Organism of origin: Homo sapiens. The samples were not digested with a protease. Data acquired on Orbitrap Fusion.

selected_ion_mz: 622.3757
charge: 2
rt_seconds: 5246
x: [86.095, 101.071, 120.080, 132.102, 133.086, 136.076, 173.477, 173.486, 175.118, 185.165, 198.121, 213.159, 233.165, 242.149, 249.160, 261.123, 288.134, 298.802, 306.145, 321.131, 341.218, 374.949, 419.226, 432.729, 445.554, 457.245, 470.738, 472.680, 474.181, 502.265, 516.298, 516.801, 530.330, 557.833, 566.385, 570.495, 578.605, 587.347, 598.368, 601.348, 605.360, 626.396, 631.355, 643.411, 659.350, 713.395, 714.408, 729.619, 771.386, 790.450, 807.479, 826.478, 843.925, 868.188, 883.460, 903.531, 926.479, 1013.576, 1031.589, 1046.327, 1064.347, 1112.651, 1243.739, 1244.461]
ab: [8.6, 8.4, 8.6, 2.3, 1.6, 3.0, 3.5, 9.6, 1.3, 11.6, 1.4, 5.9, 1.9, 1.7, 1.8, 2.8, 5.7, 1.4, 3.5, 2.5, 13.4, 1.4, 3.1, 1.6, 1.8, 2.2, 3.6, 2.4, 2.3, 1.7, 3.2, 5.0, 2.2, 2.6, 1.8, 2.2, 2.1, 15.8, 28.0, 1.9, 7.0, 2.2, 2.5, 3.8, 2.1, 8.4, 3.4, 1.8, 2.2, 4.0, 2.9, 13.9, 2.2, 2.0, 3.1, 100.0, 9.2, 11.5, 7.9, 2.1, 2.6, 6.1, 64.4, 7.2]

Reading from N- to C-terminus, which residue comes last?
Leucine or isoleucine, symbol L/I.

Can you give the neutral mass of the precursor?
By the relation M = (m/z − 1.00728) × 2, M is 1242.737 Da.

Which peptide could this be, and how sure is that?
1) VLQPYLRELL [high, 98%]

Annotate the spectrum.
903.531 = y7, 1243.739 = parent, 341.218 = b3, 185.165 = a2, 1013.576 = y8-H2O, 86.095 = immonium L/I, 101.071 = immonium Q, 1031.589 = y8, 1112.651 = b9, 213.159 = b2, 643.411 = y5, 516.298 = y8 2+, 136.076 = immonium Y, 261.123 = internal-PY, 132.102 = y1, 530.330 = y4, 659.350 = internal-PYLRE, 502.265 = internal-LQPY, 242.149 = internal-LQ

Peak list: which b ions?
b2, b3 and b9.